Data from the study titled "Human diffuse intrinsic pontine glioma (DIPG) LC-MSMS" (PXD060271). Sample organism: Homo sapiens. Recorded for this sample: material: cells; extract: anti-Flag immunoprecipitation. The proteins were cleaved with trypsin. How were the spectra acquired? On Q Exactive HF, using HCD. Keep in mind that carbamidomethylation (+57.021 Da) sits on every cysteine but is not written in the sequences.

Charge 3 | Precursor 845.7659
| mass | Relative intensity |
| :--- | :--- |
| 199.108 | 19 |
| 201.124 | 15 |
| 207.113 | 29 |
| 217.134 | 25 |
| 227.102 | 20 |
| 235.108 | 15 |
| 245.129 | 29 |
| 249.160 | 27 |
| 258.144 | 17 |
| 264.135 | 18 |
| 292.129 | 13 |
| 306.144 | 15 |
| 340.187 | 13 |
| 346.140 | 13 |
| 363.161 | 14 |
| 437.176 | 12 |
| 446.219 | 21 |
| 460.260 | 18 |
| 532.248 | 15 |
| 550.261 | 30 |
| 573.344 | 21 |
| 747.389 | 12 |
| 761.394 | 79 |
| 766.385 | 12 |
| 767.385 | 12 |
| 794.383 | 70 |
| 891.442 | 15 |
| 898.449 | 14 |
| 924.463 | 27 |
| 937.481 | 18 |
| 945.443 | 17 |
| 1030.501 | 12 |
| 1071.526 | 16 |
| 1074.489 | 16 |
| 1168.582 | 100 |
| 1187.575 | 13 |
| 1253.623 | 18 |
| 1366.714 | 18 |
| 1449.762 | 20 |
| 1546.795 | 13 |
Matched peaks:
mz,ion
945.443,y7
1074.489,y8 +E
1187.575,y9 +L
1030.501,y17^2+
292.129,b2 +QY
363.161,b3 +A
747.389,b7
258.144,y2-18
346.140,b3-17
264.135,a2
Rank 1: QYALSLANLQM[Oxidation]VLEHFQQEEK
Estimated confidence: strong, 90%
Mods: oxidation on M11 | Calculated mass: 2534.2475 Da | Error: +11.2 ppm | Cleavages seen: 7 of 20 | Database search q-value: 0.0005 | Source protein: Thyroid receptor-interacting protein 11 (TRIP11, Q15643) | Organism: Homo sapiens | Order taken from the database: Q1-Y2, S5-A7, N8-V12, H15-K21